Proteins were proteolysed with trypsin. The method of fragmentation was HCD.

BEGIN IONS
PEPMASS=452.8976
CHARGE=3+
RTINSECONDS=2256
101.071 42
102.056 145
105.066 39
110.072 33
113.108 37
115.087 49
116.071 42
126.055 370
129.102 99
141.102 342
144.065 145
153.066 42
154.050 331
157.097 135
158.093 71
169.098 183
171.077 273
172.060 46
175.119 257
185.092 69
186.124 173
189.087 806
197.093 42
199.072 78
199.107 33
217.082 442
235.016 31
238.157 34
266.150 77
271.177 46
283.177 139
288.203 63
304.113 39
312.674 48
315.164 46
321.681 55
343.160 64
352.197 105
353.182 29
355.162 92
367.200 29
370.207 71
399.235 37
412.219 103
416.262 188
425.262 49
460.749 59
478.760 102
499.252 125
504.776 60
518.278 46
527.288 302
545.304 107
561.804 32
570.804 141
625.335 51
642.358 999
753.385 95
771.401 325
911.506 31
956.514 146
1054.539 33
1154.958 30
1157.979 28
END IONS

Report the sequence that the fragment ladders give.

Neutral precursor mass: 1355.671 Da, from m/z 452.8976 at charge 3+.

Stepping through the y ions from the C-terminus, beginning from water plus a proton (19.018):
y1 175.119: +156.101 = R
y2 288.203: +113.084 = L/I
y3 416.262: +128.059 = Q
y4 545.304: +129.042 = E
y5 642.358: +97.054 = P
y6 771.401: +129.043 = E
y7 956.514: +185.113 = K(+57.02)
From: last y ion; to: whole peptide (MH+); difference: 400.16 = unidentified residues

For the b series, read from the N-terminus and start from a proton (1.007):
b2 217.082: +216.075 = possibly D + T, or E + S
b3 304.113: +87.031 = S

Joining the ladders at b 304.113 and y 956.514: 97.06 = P

Sequence with mass gaps: <gap 216.075>SPK(cam)EPEQLR. Each L may be isoleucine.

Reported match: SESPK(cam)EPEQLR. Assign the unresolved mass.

Gap 216.075 -> SE (216.075)
Peptide mass: 1355.668 Da (calculated).

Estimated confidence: 90%
Fragment annotation:
y1: 175.119
y2: 288.203
y3: 416.262
y4: 545.304
y5: 642.358
y5 2+: 321.681
y6: 771.401
y7: 956.514
y7 2+: 478.760
y8 2+: 527.288
y9 2+: 570.804
b2: 217.082
b3: 304.113
y1-NH3: 158.093
y2-NH3: 271.177
y3-NH3: 399.235
y5-NH3: 625.335
y5-H2O 2+: 312.674
y6-H2O: 753.385
y8-H2O 2+: 518.278
y9-H2O 2+: 561.804
b2-H2O: 199.072
a2: 189.087
int(SP-CO): 157.097
int(SP): 185.092
int(PK(cam)): 283.177
int(K(cam)E): 315.164
int(SPK(cam)-H2O): 352.197
int(PEQ): 355.162
int(SPK(cam)): 370.207
int(PK(cam)E): 412.219
int(ESPK(cam)): 499.252
imm(Q): 101.071
imm(E): 102.056